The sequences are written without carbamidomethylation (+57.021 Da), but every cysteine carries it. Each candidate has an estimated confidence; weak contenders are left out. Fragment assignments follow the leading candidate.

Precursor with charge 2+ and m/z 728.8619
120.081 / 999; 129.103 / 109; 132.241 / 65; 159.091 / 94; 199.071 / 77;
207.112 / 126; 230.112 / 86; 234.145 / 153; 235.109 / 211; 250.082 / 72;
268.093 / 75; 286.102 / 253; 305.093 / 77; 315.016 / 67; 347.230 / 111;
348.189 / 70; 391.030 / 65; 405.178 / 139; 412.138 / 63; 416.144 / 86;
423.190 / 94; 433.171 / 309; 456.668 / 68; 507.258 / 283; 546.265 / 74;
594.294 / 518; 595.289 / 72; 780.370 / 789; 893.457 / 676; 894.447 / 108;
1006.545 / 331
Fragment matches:
m/z 120.08: imm F
m/z 129.10: y1-H2O+
m/z 159.09: imm W
m/z 199.07: b2-H2O+
m/z 207.11: int. SF-CO
m/z 234.15: y2+
m/z 235.11: int. SF
m/z 286.10: b3-H2O+
m/z 347.23: y3+
m/z 433.17: b4-H2O+
m/z 507.26: y4+
m/z 546.27: b5-H2O+
m/z 594.29: y5+
m/z 780.37: y6+
m/z 893.46: y7+
m/z 1006.55: y8+
Sequence: ESSFILWSCLSK (0.99)
Mods: only the fixed ones; Formula: C66H101N15O20S; Error: +1.7 ppm; Matched intensity: 81%; Cleavages seen: 7 of 11; Residues the ladder does not order: E1-F4, S11-K12

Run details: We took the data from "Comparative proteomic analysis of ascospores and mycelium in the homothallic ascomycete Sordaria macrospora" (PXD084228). The sample under study is from Sordaria macrospora. Enzyme: trypsin. The mass spectrometer used was Q Exactive HF, with HCD as the fragmentation method.